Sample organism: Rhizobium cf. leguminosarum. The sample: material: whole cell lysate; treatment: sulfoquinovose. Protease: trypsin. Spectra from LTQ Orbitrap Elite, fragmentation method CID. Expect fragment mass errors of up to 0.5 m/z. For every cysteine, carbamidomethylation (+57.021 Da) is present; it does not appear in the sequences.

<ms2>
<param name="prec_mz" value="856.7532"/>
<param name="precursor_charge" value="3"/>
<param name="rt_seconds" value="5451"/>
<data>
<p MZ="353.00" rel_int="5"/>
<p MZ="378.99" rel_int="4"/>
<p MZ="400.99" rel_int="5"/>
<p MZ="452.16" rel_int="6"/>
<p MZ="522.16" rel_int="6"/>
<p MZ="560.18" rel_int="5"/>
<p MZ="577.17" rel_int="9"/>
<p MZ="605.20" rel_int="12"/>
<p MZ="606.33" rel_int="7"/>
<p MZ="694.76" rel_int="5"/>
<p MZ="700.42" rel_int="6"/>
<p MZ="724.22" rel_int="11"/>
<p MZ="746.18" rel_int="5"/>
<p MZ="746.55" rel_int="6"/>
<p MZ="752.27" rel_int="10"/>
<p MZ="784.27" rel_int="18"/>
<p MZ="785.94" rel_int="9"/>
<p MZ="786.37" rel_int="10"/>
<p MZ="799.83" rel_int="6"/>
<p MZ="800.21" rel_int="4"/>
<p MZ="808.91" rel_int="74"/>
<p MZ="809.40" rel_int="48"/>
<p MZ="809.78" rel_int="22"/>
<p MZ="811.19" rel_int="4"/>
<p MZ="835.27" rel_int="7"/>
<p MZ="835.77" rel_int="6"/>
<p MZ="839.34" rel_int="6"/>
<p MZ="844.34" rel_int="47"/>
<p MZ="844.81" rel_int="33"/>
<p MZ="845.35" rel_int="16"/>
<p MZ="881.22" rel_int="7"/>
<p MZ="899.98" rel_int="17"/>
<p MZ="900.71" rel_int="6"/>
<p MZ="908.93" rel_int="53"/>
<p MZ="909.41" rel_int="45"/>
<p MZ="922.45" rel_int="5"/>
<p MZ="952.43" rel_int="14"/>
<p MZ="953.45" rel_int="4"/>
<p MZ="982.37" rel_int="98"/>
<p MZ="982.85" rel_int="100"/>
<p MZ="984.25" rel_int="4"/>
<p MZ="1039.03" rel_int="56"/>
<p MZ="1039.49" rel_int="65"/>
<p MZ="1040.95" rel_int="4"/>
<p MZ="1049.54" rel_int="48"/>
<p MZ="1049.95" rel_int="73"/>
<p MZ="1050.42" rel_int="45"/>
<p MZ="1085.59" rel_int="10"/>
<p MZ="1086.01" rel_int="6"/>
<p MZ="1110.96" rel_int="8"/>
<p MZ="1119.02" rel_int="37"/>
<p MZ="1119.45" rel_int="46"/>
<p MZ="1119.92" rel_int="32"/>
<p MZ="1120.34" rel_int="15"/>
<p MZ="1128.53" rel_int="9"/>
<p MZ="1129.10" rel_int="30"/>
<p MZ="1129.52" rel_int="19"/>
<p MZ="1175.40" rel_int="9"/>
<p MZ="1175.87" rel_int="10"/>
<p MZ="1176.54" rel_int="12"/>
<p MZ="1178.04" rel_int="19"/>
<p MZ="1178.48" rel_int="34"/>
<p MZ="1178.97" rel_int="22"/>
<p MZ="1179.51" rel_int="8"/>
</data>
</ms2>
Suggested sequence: FALCLFEAPMGGHGGTSLTVSPYR (prob. 0.98)
Modified residues: only the fixed ones; Intensity explained: 39%; Backbone bonds with an ion: 11 of 23; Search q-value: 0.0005; Precursor neutral mass: 2567.238 Da; Residues the ladder does not order: F1-A2, G11-T16, S17-V20, S21-R24
Peak identities: 522.16 is y4 | 922.45 is y8 | 694.76 is y14^2+ | 808.91 is y16^2+ | 844.34 is y17^2+ | 908.93 is y18^2+ | 982.85 is y19^2+ | 1039.49 is y20^2+ | 1119.45 is y21^2+ | 746.55 is y21^3+ | 1175.87 is y22^2+ | 784.27 is y22^3+ | 605.20 is b5 | 752.27 is b6 | 952.43 is b8 | 1049.54 is b9 | 899.98 is y18-18^2+ | 953.45 is b8 M+1